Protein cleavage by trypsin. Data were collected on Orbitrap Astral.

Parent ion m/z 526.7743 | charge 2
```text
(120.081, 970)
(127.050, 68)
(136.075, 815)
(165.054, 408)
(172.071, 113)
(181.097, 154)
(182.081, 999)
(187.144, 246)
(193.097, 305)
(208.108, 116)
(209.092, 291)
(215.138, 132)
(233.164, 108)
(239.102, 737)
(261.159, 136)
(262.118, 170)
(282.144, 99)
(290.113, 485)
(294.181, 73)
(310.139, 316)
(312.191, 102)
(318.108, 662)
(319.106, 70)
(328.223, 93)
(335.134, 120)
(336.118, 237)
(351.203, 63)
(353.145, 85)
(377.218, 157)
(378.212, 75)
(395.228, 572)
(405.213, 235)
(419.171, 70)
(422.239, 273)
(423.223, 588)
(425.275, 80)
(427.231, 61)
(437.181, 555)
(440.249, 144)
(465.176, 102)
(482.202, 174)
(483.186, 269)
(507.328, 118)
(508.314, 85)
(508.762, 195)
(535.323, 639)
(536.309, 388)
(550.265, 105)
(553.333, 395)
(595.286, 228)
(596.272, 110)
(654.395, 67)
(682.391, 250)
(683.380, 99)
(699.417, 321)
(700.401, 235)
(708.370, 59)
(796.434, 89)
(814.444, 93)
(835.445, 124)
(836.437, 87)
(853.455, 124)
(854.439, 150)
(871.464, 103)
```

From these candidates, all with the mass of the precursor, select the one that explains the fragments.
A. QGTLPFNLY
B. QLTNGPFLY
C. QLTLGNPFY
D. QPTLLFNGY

Answer: D
The b and y ions that match come to 2 for A, 2 for B, 2 for C and 8 for D.

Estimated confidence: confident
Peak annotations:
182.08  y1
239.10  y2
353.15  y3
440.25  b4
553.33  b5
700.40  b6
814.44  b7
871.46  b8
335.13  y3-H2O
336.12  y3-NH3
482.20  y4-H2O
483.19  y4-NH3
596.27  y5-NH3
208.11  b2-H2O
209.09  b2-NH3
310.14  b3-NH3
422.24  b4-H2O
423.22  b4-NH3
535.32  b5-H2O
536.31  b5-NH3
682.39  b6-H2O
683.38  b6-NH3
796.43  b7-H2O
853.46  b8-H2O
854.44  b8-NH3
172.07  int NG
187.14  int TL-CO
215.14  int TL
233.16  int LF-CO
261.16  int LF
262.12  int FN
294.18  int PTL-H2O
312.19  int PTL
328.22  int TLL
425.28  int PTLL
120.08  Imm-F
136.08  Imm-Y